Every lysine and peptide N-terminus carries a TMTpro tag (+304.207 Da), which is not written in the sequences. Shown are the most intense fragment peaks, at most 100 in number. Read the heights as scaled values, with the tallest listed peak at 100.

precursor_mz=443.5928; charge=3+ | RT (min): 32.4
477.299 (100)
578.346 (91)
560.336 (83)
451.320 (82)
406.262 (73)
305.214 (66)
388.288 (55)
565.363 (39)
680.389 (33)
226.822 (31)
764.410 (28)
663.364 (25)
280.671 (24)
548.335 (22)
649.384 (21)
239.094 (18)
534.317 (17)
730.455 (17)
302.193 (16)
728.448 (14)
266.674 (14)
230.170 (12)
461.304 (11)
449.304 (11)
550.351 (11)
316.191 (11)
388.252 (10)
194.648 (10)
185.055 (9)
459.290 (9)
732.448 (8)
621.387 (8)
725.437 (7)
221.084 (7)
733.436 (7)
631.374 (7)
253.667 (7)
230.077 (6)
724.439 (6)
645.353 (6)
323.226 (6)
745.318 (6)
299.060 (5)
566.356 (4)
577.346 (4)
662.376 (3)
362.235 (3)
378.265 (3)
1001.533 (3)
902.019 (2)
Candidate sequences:
  TATADNK - 0.99
Formula: C44[13C]14H99N11[15N]4O19; Intensity explained: 67%; Bonds covered: 6 of 6; Observed mass: 1327.757 Da; Residues whose order the peaks leave open: none
Assigned peaks:
230.08: internal-DN
305.21: whole tag
378.27: a1
406.26: b1
449.30: a2
451.32: y1
459.29: b2-H2O
477.30: b2
548.34: y2-NH3
550.35: a3
560.34: b3-H2O
565.36: y2
578.35: b3
621.39: a4
631.37: b4-H2O
649.38: b4
662.38: y3-H2O
663.36: y3-NH3
680.39: y3
764.41: b5

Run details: The peptides come from proteins digested with trypsin. The mass spectrometer was Orbitrap Fusion Lumos.